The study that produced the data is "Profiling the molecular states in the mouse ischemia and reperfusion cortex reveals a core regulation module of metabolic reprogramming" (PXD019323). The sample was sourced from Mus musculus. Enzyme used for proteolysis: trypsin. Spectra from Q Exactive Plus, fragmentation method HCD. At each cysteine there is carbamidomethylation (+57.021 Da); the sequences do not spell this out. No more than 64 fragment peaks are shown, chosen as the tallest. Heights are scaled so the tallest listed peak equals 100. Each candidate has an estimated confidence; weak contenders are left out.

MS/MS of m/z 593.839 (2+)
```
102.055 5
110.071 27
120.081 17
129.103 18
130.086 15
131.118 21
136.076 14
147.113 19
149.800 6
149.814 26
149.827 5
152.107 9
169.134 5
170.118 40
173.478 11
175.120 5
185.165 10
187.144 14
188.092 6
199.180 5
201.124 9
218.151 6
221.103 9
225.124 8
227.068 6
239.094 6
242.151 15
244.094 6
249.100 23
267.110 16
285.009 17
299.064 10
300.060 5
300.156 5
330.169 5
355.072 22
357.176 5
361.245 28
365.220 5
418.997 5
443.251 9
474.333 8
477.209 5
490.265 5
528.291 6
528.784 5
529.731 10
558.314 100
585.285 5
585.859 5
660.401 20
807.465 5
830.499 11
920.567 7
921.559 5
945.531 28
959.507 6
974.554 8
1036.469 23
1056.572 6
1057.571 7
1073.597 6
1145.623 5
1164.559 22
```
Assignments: 102.055 immonium E, 129.103 y1-H2O, 130.086 y1-NH3, 147.113 y1, 225.124 b2-NH3, 242.151 b2, 300.156 int LGE, 357.176 b3, 361.245 y2, 474.333 y3, 528.291 y9-H2O^2, 528.784 y9-NH3^2, 660.401 y5, 830.499 y7, 945.531 y8, 1056.572 y9-NH3, 1057.571 y9-NH3 M+1, 1073.597 y9
Best hit: IQDGLGELK(hib)K
Reliability: 90%
Modifications: hydroxyisobutyrylation on K9
Share of listed intensity explained: 27%
Bond coverage: 7 of 9
Precursor neutral mass: 1185.663 Da
Order taken from the database: G4-L5, G6-E7